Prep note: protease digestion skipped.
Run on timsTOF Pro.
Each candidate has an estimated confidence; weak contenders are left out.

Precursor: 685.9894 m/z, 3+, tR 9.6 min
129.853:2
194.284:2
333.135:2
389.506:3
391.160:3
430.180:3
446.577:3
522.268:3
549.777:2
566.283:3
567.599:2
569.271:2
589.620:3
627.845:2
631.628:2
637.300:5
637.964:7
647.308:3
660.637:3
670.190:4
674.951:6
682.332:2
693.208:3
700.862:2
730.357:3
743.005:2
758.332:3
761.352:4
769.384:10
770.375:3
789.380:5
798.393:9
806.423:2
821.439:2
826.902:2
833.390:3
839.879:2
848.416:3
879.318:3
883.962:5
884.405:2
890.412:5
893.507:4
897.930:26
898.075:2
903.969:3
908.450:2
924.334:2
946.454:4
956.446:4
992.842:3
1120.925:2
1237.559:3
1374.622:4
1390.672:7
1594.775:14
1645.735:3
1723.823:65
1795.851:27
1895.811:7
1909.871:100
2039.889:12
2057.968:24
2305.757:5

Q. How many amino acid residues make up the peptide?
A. 17 amino acid residues.

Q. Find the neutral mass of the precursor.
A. Using (m/z − 1.00728) × 3, the mass is 2054.946 Da.

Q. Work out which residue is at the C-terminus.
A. That is glutamine (Q).

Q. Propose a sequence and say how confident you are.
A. FENMKRKQNDVFGEADQ
Assignment confidence: 0.99
Close rivals: none close

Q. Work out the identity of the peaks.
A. y3+ = 333.135, b3+ = 391.160, b10-H2O++ = 637.300, b12++ = 769.384, b6-NH3+ = 789.380, y14++ = 833.390, y15++ = 890.412, b15++ = 897.930, b16-H2O++ = 946.454, b11+ = 1390.672, b13+ = 1594.775, b14+ = 1723.823, b16+ = 1909.871

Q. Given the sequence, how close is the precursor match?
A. Calc. m/z 685.9899, error -0.8 ppm.